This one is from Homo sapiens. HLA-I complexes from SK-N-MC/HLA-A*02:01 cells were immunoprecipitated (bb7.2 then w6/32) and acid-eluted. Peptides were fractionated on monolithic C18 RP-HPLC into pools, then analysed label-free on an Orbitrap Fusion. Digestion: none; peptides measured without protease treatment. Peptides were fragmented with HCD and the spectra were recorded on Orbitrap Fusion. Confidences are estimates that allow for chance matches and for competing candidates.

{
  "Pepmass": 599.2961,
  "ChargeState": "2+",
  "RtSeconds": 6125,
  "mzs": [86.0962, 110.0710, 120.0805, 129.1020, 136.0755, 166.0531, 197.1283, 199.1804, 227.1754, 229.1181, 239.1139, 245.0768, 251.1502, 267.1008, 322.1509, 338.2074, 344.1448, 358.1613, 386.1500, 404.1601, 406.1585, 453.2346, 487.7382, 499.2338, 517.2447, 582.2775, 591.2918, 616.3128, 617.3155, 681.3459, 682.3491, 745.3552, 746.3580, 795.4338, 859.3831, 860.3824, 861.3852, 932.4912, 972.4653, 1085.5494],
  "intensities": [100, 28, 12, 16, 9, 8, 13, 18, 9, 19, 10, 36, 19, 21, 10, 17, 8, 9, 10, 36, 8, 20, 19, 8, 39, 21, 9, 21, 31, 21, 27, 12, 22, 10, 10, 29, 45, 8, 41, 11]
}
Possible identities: {"[Gln->pyro-Glu]-QLLDEVLHTM[Oxidation]": 0.99}
Molecular formula: C52H84N12O18S | Error: +2.4 ppm | Matched intensity: 65% | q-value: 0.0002 | From protein: Mothers against decapentaplegic homolog 4 (SMAD4, Q13485) | Protein's organism: Homo sapiens | Observed mass: 1196.578 Da | Order not fixed by the main ion series: Q1-L3
Peak identities:
| m/z | ion |
|---|---|
| 86.0962 | Imm-L/I |
| 517.2447 | y(4) |
| 404.1601 | y(3) |
| 245.0768 | int. DE |
| 860.3824 | y(7) |
| 110.0710 | Imm-H |
| 681.3459 | b(6) |
| 582.2775 | b(5) |
| 267.1008 | y(2) |
| 616.3128 | y(5) |
| 453.2346 | b(4) |
| 229.1181 | int. LD |
| 251.1502 | int. LH |
| 199.1804 | int. LL-28 |
| 338.2074 | b(3) |
| 197.1283 | a(2) |
| 745.3552 | y(6) |
| 239.1139 | int. HT |
| 386.1500 | y(3)-18 |
| 227.1754 | int. LL |
| 358.1613 | int. LDE |
| 499.2338 | y(4)-18 |
| 166.0531 | y(1) |
| 344.1448 | int. DEV |